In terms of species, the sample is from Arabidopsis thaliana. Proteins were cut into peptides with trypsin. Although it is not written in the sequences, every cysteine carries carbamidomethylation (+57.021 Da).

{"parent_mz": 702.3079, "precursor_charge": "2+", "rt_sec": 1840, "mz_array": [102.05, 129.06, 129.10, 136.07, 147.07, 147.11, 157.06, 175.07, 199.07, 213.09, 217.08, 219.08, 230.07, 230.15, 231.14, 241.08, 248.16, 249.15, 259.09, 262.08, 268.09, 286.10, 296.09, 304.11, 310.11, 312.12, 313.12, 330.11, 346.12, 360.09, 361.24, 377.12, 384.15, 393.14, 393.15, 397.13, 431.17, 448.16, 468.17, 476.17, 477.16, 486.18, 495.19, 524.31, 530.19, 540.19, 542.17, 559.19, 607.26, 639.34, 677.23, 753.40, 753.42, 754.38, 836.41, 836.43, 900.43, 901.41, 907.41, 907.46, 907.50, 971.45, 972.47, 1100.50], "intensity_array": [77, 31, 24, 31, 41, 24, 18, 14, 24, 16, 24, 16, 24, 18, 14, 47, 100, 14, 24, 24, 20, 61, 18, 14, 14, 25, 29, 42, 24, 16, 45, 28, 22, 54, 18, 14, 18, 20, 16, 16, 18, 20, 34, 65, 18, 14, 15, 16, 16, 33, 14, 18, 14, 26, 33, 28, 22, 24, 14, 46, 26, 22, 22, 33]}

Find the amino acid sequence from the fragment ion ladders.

Converting the precursor at m/z 702.3079 (2+) to neutral mass gives 1402.601 Da.

y series (read from the C-terminus; start 19.018, water plus a proton):
y1 147.11: +128.09 = K
y2 248.16: +101.05 = T
y3 361.24: +113.08 = L/I
y4 524.31: +163.07 = Y
y5 639.34: +115.03 = D
y ion 971.45: +332.11 = residues not identified by this step
y ion 1100.50: +129.05 = E
Subtract the last y ion from the whole peptide (MH+): 303.11 = residues not identified by this step

b ladder, read from the N-terminal end, beginning with a proton (1.007):
b2 175.07: +174.06 = a mass that would fit S + S
b3 304.11: +129.04 = E

So far the sequence reads [174.06]EE[332.11]DYLTK, with masses in place of the unread parts. Any L could be I.

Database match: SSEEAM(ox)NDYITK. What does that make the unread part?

- SS: calculated 174.064, observed 174.06
- AM(ox)N: calculated 332.115, observed 332.11
Calculated mass 1402.592 Da; observed 1402.601 Da.

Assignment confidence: high
Assigned peaks:
mz,ion
102.05,imm(E)
129.10,y1-H2O
136.07,imm(Y)
147.11,y1
175.07,b2
230.15,y2-H2O
231.14,y2-NH3
248.16,y2
286.10,b3-H2O
304.11,b3
346.12,int(SEE)
361.24,y3
377.12,int(M(ox)ND)
486.18,b5-H2O
524.31,y4
639.34,y5
907.46,y8-CH4SO
971.45,y8
1100.50,y9